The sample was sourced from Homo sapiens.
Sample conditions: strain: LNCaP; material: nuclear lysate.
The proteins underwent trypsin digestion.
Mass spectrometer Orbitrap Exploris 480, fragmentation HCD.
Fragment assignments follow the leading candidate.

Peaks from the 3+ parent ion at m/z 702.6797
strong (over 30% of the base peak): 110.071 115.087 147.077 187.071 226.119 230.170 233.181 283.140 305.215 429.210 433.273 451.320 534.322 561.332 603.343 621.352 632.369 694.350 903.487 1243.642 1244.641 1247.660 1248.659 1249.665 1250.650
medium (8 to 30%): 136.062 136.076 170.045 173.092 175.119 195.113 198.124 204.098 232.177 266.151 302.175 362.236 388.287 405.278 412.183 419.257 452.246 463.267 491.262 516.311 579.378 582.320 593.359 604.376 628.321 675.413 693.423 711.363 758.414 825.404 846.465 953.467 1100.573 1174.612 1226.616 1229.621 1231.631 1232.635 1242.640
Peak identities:
* 147.077 = y1 +Q
* 204.098 = y2 +G
* 429.210 = y4 +PQ
* 694.350 = y7 +PPA
* 433.273 = b1 +[TMTpro]-Q
* 534.322 = b2 +T
* 621.352 = b3 +S
* 846.465 = b5 +PQ
* 903.487 = b6 +G
* 187.071 = y2-17
* 412.183 = y4-17
* 516.311 = b2-18
* 603.343 = b3-18
* 405.278 = a1
* 593.359 = a3
* 266.151 = internal PPA
* 283.140 = internal PQG
* 491.262 = internal PPAPQ
* 628.321 = internal PQHPPA
* 110.071 = Imm-H
* 305.215 = tag ion
Ranking:
#1 [TMTpro]-QTSPQGM[Oxidation]PQHPPAPQGQ, almost certain, 99%
Mods: a TMTpro tag on the N-terminus and oxidation on M7
Chemical formula: C83[13C]7H141N25[15N]2O29S
Mass error: -5.3 ppm
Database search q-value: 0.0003
From protein: Far upstream element-binding protein 1 (FUBP1, Q96AE4)
Protein's organism: Homo sapiens
Specificity: one end was not made by the enzyme
Order taken from the database: P4-Q5, M7-H10, P11-A13, P14-Q15